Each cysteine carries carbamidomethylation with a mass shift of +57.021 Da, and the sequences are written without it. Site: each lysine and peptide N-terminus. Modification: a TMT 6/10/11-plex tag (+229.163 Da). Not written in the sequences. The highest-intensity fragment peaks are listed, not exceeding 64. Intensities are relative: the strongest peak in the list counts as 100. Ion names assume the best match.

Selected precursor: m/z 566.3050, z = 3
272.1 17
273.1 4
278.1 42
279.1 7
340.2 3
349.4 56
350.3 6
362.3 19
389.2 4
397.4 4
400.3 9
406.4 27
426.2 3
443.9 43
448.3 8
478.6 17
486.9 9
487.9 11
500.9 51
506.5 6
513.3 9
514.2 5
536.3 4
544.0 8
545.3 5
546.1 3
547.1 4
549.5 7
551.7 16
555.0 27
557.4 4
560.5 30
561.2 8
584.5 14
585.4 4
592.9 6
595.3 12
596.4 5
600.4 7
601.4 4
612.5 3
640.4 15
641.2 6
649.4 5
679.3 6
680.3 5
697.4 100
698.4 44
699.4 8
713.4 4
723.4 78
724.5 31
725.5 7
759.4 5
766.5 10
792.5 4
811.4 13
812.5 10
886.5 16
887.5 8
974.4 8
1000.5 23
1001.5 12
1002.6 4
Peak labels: {"272.1": "y2", "349.4": "y6++", "362.3": "b4++", "400.3": "y3", "406.4": "y7++", "443.9": "b5++", "448.3": "b2", "487.9": "y8++", "500.9": "b6++", "513.3": "y4", "549.5": "b7++", "551.7": "y9++", "560.5": "p-H2O+++", "592.9": "b8++", "595.3": "b3", "596.4": "b3 isotope", "600.4": "y5", "640.4": "b9-H2O++", "649.4": "b9++", "697.4": "y6", "698.4": "y6 isotope", "713.4": "b10++", "723.4": "b4", "724.5": "b4 isotope", "811.4": "y7", "886.5": "b5", "887.5": "b5 isotope", "974.4": "y8", "1000.5": "b6", "1001.5": "b6 isotope"}
Interpretation: FAFQYNPSLQPR
Probability: 0.99
Also possible: none
Modifications: only the fixed ones | Molecular formula: C77[13C]4H118N19[15N]O20 | Theoretical neutral mass: 1695.8936 Da | Precursor error: -0.2 ppm | Share of listed intensity explained: 72% | Cleavages seen: 9 of 11 | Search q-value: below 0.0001

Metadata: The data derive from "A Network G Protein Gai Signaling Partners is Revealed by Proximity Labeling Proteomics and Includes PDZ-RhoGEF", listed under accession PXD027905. The biological material was derived from Homo sapiens. Cleavage enzyme: trypsin. MS/MS on Orbitrap Fusion, fragmentation by CID. Expect fragment mass errors of up to 0.5 m/z.